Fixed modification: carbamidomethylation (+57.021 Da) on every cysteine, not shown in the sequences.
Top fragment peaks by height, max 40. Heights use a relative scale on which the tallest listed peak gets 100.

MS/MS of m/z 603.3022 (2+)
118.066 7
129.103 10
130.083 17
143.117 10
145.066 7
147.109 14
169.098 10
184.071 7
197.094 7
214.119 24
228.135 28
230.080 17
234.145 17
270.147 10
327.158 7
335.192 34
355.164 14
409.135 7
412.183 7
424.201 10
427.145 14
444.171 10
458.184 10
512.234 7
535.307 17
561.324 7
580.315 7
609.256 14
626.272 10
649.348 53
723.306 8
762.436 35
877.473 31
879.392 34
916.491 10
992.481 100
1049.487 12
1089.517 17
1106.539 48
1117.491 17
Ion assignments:
- 992.481: y9
- 649.348: y6
- 1106.539: y10
- 762.436: y7
- 335.192: y3
- 877.473: y8
- 228.135: int. LN
- 214.119: b2
- 234.145: y2
- 535.307: y5
- 1089.517: y10-NH3
- 427.145: b4-NH3
- 129.103: y1-H2O
- 444.171: b4
- 197.094: b2-NH3
First choice: VNDDLNSITSK [confident, 99%]
Modifications: none | Calculated monoisotopic mass: 1204.5935 Da | Precursor error: -3.1 ppm | Explained intensity: 61% | Cleavages seen: 8 of 10 | Source protein: Protein TPLATE isoform X1 (LOC101488386, A0A1S2Z1X9) | Residues: 439-449 | Neutral mass: 1204.590 Da | Residues the ladder does not order: S7-I8, S10-K11

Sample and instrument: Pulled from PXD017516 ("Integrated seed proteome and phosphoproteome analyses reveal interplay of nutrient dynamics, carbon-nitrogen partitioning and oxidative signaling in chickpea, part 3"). The analysed material came from Cicer arietinum. Phosphoproteome study of chickpea seeds across three sequential developmental phases (nutrient synthesis, accumulation and utilization), spanning the photoheterotrophic developing seed to mature and germinating seeds. TiO2-enriched phosphopeptides from each phase were analysed in triplicate. For digestion, trypsin was used. Measurements were performed with TripleTOF 6600 as the instrument.